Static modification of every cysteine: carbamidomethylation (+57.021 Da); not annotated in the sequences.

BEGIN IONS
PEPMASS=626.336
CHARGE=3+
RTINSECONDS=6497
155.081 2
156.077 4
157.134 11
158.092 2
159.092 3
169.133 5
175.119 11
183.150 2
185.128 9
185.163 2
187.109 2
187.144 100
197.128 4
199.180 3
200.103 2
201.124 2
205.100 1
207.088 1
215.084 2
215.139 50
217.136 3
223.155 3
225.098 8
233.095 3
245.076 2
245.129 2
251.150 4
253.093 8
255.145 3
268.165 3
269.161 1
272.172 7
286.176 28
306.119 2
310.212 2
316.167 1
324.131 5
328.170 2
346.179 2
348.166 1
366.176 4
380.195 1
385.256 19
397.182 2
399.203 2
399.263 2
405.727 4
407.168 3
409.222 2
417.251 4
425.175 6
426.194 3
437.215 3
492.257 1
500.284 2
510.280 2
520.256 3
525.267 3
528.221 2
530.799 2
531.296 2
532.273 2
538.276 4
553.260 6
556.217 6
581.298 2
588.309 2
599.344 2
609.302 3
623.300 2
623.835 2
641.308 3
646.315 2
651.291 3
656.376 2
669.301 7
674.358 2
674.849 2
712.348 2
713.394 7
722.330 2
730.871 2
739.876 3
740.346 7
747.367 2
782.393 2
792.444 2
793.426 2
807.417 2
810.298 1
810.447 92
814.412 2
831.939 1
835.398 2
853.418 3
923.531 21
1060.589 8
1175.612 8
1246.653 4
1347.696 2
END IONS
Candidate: TLALMTAN[+0.9840]HLPGGVDLPR
Reliability: 0.99
Modified residues: deamidation on N8; Formula: C82H137N23O25S; Theoretical neutral mass: 1875.9877 Da; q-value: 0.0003; Protein: Beta-lactamase family protein (Rmet_5786, Q1LB31); Taxon: Cupriavidus metallidurans
What each peak is: y1 = 175.119, y2 = 272.172, y3 = 385.256, y4 = 500.284, y6 = 656.376, y7 = 713.394, y8 = 810.447, y8^2+ = 405.727, y9 = 923.531, y10 = 1060.589, y10^2+ = 530.799, y11 = 1175.612, y11^2+ = 588.309, y12 = 1246.653, y12^2+ = 623.835, y13 = 1347.696, y13^2+ = 674.358, y14^2+ = 739.876, y16^2+ = 831.939, b2 = 215.139, b3 = 286.176, b4 = 399.263, y1-17 = 158.092, y2-17 = 255.145, y8-18 = 792.444, y8-17 = 793.426, y14-18^2+ = 730.871, b2-18 = 197.128, b3-18 = 268.165, a2 = 187.144, internal PG = 155.081, internal LA-28 = 157.134, internal LA = 185.128, internal MT-28 = 205.100, internal MT-18 = 215.084, internal LM-28 = 217.136, internal HL-28 = 223.155, internal N[+0.9840]H-28 = 225.098, internal MT = 233.095, internal LM = 245.129, internal HL = 251.150, internal N[+0.9840]H = 253.093, internal ALM = 316.167, internal AN[+0.9840]H = 324.131, internal LMT-18 = 328.170, internal LMT = 346.179, internal N[+0.9840]HL = 366.176, internal TAN[+0.9840]H = 425.175, internal AN[+0.9840]HL = 437.215, y10^2+ isotope = 531.296

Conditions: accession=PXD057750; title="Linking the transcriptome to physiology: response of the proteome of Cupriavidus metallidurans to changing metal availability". organism=Cupriavidus metallidurans CH34. Cupriavidus metallidurans CH34 and its plasmid-free derivative AE104 were challenged with a toxic metal mix or starved of metals with EDTA and compared with untreated controls. Label-free bottom-up proteomics measured the proteome changes after 3 hours (1.5 cell duplications), in soluble and membrane fractions. The sample: medium: Tris-buffered mineral salt medium with sodium gluconate. Protein digestion was performed with trypsin. Instrument: Orbitrap Exploris 480; fragmentation: HCD.